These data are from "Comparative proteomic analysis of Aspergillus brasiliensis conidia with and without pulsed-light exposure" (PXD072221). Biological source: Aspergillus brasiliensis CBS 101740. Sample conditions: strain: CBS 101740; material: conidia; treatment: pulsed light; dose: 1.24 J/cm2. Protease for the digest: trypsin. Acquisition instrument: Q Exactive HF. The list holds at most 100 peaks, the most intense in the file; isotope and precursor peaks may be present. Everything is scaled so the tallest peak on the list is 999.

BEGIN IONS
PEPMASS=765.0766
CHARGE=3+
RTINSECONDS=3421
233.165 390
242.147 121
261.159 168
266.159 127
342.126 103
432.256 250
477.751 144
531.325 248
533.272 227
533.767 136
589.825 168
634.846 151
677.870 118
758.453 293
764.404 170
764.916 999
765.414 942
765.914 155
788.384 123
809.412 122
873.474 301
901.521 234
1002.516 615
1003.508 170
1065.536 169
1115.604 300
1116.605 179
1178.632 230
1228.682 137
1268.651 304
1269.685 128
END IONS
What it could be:
1) KHIEDVSQQLIEDNIVAVSR (prob. 0.90)
Modified residues: none
Formula: C98H165N29O34
Precursor error: +0.3 ppm
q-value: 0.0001
Protein's organism: Aspergillus brasiliensis
Order not fixed by the main ion series: K1-H2, I3-S7, N14-I15, A17-R20
Peak assignments:
1002.516	y9+
873.474	y8+
1115.604	y10+
758.453	y7+
432.256	y4+
531.325	y5+
1178.632	b10+
533.272	b9++
1116.605	y10+ 13C
1065.536	b9+
1228.682	y11+
266.159	b2+
809.412	b7+
242.147	QL internal